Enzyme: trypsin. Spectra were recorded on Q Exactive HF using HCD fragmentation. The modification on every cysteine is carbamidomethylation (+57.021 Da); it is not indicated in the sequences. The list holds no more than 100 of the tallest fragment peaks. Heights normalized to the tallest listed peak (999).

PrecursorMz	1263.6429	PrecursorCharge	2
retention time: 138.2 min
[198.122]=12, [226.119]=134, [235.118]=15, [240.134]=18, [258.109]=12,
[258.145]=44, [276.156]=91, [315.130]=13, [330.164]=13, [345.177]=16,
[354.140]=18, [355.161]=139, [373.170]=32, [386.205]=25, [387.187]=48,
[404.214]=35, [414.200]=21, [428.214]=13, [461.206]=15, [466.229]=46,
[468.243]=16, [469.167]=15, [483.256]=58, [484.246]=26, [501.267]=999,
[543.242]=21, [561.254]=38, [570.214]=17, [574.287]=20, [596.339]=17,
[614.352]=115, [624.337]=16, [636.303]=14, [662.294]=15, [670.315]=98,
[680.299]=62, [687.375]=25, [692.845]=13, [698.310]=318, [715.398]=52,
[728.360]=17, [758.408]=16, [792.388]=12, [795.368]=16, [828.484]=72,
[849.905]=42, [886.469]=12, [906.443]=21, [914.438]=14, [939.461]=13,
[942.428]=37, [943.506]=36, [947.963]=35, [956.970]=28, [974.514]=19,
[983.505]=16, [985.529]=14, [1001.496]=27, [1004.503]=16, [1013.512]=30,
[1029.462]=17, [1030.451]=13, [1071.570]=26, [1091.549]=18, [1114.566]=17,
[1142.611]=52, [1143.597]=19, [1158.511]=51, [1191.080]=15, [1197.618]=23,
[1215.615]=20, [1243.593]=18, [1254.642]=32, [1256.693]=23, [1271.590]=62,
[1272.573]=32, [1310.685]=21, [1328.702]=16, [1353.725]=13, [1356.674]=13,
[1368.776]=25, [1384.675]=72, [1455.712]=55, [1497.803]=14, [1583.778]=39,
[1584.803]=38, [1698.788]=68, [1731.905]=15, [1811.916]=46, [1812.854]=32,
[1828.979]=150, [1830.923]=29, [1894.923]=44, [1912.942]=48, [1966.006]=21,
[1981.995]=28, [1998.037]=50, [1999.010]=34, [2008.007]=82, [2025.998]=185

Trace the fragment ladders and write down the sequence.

From precursor m/z 1263.6429 and charge 2+, the neutral mass comes to 2525.271 Da.

y-ion ladder, read starting at the C-terminus, from H2O plus a proton (19.018):
y2 276.156: +257.138 = a gap that could be E + K, or R + T
y3 404.214: +128.058 = Q
y4 501.267: +97.053 = P
y5 614.352: +113.085 = L/I
y6 715.398: +101.046 = T
y7 828.484: +113.086 = L/I
y8 943.506: +115.022 = D
y9 1071.570: +128.064 = Q
y10 1142.611: +71.041 = A
y12 1368.776: +226.165 = possibly L/I + L/I
y13 1497.803: +129.027 = E
y15 1731.905: +234.102 = a gap that could be A + Y, or F + S, or H + P
y17 1966.006: +234.101 = a gap that could be A + Y, or F + S, or H + P
End of the y ladder to MH+: 560.27 = an unread stretch

The b ladder begins at 1.007 (a proton) and is read from the N-terminus:
b(n) 345.177: +344.170 = an unread stretch
b(n) 561.254: +216.077 = a gap that could be D + T, or E + S
b(n) 698.310: +137.056 = H
b(n) 795.368: +97.058 = P
b(n) 942.428: +147.060 = F
b(n) 1029.462: +87.034 = S
b(n) 1158.511: +129.049 = E
b(n) 1271.590: +113.079 = L/I
b(n) 1384.675: +113.085 = L/I
b(n) 1455.712: +71.037 = A
b(n) 1583.778: +128.066 = Q
b(n) 1698.788: +115.010 = D
b(n) 2025.998: +327.210 = an unread stretch

Putting the steps together: [344.170 Da][216.077 Da]HPFSELLAQDLTLPQ[257.138 Da]. This is not a full sequence. I and L are not distinguished.

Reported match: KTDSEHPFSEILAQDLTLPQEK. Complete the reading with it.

- KTD: calculated 344.170, observed 344.170
- SE: calculated 216.075, observed 216.077
- EK: calculated 257.138, observed 257.138
Calculated mass 2525.265 Da; observed 2525.271 Da.

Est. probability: 99%
Identified fragments:
- y2, 276.156
- y3, 404.214
- y4, 501.267
- y5, 614.352
- y6, 715.398
- y7, 828.484
- y8, 943.506
- y9, 1071.570
- y10, 1142.611
- y12, 1368.776
- y13, 1497.803
- y15, 1731.905
- y16, 1828.979
- y17, 1966.006
- y17++, 983.505
- y19++, 1091.549
- b3, 345.177
- b5, 561.254
- b6, 698.310
- b7, 795.368
- b8, 942.428
- b9, 1029.462
- b10, 1158.511
- b11, 1271.590
- b11++, 636.303
- b12, 1384.675
- b12++, 692.845
- b13, 1455.712
- b13++, 728.360
- b14, 1583.778
- b14++, 792.388
- b15, 1698.788
- b15++, 849.905
- b16++, 906.443
- b17, 1912.942
- b17++, 956.970
- b18, 2025.998
- b18++, 1013.512
- y2-H2O, 258.145
- y3-H2O, 386.205
- y3-NH3, 387.187
- y4-H2O, 483.256
- y4-NH3, 484.246
- y5-H2O, 596.339
- y17-H2O++, 974.514
- y21-NH3++, 1191.080
- b4-H2O, 414.200
- b5-H2O, 543.242
- b6-H2O, 680.299
- b17-H2O, 1894.923
- b17-H2O++, 947.963
- b18-H2O, 2008.007
- b18-H2O++, 1004.503
- a6, 670.315
- a8, 914.438
- a11, 1243.593
- a12, 1356.674
- precursor-H2O++, 1254.642
- int(PQ-CO), 198.122
- int(PQ), 226.119
- int(HP), 235.118
- int(QE), 258.109
- int(AQD), 315.130
- int(SEI), 330.164
- int(SEH), 354.140
- int(PQE), 355.161
- int(LAQD), 428.214
- int(PFSE), 461.206
- int(LPQE), 468.243
- int(DSEH), 469.167
- int(PFSEI), 574.287
- int(PFSEIL), 687.375